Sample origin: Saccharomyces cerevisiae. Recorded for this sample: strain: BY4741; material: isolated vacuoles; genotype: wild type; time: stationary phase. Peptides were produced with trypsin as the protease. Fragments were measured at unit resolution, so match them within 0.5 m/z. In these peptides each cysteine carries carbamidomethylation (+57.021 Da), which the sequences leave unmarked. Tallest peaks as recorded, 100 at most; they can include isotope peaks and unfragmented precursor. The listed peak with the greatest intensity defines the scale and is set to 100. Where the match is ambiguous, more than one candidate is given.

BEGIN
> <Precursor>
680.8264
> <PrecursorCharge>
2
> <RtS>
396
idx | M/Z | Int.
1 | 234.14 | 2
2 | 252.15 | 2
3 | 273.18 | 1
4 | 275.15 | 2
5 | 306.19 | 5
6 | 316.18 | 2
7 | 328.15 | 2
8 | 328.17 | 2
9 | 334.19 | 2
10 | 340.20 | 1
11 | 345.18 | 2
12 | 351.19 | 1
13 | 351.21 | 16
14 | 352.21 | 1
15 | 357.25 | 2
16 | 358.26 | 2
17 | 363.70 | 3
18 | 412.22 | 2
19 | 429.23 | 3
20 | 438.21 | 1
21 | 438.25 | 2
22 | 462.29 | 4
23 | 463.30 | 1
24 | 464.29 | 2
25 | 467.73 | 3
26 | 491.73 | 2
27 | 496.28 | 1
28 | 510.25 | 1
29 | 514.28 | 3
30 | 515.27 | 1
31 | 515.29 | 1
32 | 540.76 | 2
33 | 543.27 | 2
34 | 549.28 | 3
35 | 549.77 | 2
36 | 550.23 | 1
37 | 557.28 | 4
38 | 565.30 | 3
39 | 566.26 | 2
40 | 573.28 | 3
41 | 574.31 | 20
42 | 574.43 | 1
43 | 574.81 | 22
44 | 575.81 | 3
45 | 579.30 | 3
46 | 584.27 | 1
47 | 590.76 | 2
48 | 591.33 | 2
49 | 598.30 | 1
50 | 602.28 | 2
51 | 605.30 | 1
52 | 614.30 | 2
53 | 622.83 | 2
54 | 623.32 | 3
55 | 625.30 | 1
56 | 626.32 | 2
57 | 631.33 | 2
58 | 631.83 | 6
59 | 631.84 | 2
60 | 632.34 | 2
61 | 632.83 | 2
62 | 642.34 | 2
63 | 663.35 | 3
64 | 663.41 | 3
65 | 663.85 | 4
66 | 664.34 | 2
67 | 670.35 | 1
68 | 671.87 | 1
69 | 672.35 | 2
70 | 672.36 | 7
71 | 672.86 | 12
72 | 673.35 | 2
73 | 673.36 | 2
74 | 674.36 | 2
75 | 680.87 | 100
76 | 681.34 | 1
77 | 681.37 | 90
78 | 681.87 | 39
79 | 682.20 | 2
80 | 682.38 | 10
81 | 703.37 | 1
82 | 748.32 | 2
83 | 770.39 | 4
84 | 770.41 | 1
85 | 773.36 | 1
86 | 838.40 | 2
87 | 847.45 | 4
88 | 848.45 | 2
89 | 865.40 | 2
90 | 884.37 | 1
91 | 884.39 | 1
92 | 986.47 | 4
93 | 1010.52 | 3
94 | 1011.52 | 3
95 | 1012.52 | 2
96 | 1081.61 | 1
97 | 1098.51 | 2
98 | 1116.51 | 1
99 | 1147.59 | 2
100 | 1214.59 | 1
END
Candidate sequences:
  VNHYQQESEVK (confidence 0.99)
PTMs: none; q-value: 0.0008; Protein: Serine/threonine-protein kinase VPS15 (VPS15, P22219); Order not shown by the fragments: E9-V10
Peak labels:
y4: 462.29
y5: 591.33
y7: 847.45
y8: 1010.52
y9: 1147.59
y9^2: 574.31
y10^2: 631.33
b3: 351.21
b4: 514.28
b5: 642.34
b6: 770.39
b8: 986.47
b10: 1214.59
y3-H2O: 357.25
y3-NH3: 358.26
y5-H2O: 573.28
b3-NH3: 334.19
b4-H2O: 496.28
b5-NH3: 625.30
b9-NH3: 1098.51
a5: 614.30
p-H2O^2: 671.87
b3 isotope: 352.21
y4 isotope: 463.30
b4 isotope: 515.27
y7 isotope: 848.45